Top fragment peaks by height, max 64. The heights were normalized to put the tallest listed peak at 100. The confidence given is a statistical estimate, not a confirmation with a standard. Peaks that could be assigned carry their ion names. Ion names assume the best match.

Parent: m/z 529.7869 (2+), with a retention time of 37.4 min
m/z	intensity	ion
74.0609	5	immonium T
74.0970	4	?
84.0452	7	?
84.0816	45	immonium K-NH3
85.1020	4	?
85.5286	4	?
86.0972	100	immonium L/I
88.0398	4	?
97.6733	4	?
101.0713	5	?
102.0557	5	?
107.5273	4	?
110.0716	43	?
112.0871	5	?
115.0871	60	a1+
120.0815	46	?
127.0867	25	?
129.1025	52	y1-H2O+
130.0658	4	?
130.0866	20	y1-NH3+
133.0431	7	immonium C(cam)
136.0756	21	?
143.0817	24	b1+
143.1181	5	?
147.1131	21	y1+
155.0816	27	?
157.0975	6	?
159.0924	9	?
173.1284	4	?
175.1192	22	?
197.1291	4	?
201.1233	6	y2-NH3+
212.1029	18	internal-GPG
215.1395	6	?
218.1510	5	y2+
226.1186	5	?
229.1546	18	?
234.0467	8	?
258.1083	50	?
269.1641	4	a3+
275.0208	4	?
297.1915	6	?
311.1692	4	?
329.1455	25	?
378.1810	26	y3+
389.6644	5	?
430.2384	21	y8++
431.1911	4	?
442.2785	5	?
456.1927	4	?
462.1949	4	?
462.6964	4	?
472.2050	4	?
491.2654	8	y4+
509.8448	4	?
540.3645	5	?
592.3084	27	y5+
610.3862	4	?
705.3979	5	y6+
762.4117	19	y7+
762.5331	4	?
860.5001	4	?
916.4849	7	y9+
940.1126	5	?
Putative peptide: (carb)-VGPGLTLC(cam)AK, 0.99
Precursor error: +0.2 ppm; Matched intensity: 52%; Measured neutral mass: 1057.559 Da; Order not fixed by the main ion series: none

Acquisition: The sample derives from Homo sapiens. Peptides were produced with trypsin as the protease. Fragmentation | HCD.